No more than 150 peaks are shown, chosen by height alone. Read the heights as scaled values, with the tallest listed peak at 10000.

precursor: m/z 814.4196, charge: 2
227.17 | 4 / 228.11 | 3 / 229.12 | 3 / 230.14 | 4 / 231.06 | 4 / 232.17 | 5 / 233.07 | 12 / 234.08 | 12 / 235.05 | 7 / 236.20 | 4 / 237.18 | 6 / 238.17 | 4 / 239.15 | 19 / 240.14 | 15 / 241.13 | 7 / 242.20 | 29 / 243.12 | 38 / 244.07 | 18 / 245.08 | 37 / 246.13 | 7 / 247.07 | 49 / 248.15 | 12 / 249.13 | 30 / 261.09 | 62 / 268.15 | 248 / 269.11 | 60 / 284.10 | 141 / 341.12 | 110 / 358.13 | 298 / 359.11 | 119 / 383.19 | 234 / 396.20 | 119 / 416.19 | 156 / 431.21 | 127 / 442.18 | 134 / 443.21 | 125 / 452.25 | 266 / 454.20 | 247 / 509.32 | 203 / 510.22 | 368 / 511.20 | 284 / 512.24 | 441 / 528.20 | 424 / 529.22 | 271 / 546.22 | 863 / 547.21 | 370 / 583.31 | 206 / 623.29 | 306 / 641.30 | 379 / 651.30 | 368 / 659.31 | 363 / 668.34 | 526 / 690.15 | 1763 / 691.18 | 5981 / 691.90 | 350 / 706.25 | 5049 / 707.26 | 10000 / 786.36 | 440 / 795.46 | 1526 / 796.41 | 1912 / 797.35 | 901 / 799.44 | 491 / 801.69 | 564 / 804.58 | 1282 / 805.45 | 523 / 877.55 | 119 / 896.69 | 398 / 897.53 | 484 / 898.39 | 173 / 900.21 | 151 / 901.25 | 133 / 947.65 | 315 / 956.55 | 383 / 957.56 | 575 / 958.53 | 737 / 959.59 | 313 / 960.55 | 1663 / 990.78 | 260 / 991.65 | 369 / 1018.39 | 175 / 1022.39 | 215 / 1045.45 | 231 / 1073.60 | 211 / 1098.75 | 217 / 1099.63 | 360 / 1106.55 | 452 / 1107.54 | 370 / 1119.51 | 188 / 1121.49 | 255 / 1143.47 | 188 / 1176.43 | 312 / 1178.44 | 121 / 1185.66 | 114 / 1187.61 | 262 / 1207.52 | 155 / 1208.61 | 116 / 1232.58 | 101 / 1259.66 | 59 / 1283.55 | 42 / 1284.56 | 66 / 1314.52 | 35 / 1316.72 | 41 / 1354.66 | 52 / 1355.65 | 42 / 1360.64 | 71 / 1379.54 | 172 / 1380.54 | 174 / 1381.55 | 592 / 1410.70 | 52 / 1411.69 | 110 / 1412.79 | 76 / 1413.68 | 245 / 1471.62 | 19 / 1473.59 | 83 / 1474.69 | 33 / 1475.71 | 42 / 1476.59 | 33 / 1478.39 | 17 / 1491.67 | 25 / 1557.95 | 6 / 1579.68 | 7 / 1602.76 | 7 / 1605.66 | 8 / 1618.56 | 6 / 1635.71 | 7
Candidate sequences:
- FVPYYDLFMPSLK(+8)	35%
- none of these	65%
Peak assignments: 268.15 y2, 452.25 y4, 583.31 y5, 691.18 y11^2+, 958.53 y8, 959.59 y8 13C, 1045.45 b8, 1121.49 y9, 1176.43 b9, 1381.55 y11

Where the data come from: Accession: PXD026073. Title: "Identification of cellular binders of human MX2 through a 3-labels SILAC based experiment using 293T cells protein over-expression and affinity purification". The biological material was derived from Homo sapiens. The digest was prepared with trypsin. Run on LTQ Orbitrap Velos. Expect fragment mass errors of up to 0.5 m/z.